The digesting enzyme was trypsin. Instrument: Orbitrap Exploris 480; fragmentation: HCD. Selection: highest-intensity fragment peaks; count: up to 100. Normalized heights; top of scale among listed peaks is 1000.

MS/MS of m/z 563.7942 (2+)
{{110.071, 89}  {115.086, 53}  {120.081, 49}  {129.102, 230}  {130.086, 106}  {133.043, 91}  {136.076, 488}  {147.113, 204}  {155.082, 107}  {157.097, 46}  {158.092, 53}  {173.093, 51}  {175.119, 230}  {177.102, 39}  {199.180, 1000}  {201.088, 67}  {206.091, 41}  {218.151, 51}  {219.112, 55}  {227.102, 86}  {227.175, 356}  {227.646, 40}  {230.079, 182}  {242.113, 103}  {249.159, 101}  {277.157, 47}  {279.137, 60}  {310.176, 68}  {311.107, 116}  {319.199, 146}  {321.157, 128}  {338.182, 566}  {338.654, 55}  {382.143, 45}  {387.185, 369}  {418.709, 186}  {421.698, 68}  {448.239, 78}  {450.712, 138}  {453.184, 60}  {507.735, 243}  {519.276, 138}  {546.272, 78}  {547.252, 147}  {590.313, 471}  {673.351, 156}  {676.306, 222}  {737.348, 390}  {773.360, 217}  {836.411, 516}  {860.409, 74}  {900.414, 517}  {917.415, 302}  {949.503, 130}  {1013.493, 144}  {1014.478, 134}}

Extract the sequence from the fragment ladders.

At charge 2+, a precursor m/z of 563.7942 gives a neutral mass of 1125.574 Da.

Stepping through the y ions from the C-terminus, beginning from water plus a proton (19.018):
y1 147.113: +128.095 = K
y2 218.151: +71.038 = A
y3 319.199: +101.048 = T
y4 448.239: +129.040 = E
y5 519.276: +71.037 = A
y6 590.313: +71.037 = A
y7 737.348: +147.035 = M(+15.99)
y8 900.414: +163.066 = Y
y9 1013.493: +113.079 = L/I
Whole peptide (MH+) minus the last y ion: 113.09 = L/I

Result: ILYM[Oxidation]AAETAK, 1125.574 Da (calculated). The masses do not tell L from I, so that choice is not read from the ladders.

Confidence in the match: 99%
Marked peaks: {"y1-H2O": 129.102, "y1-NH3": 130.086, "imm Y": 136.076, "y1": 147.113, "internal TA-H2O": 155.082, "internal TA": 173.093, "a2": 199.180, "internal AE": 201.088, "y2": 218.151, "b2": 227.175, "internal LY-CO": 249.159, "internal LY": 277.157, "internal YM[Oxidation]": 311.107, "y3": 319.199, "internal YM[Oxidation]A": 382.143, "y8-CH4SO(2+)": 418.709, "y4": 448.239, "y8(2+)": 450.712, "y5": 519.276, "y6": 590.313, "y7-CH4SO": 673.351, "y7": 737.348, "y8-CH4SO": 836.411, "y8": 900.414, "y9-CH4SO": 949.503, "y9": 1013.493}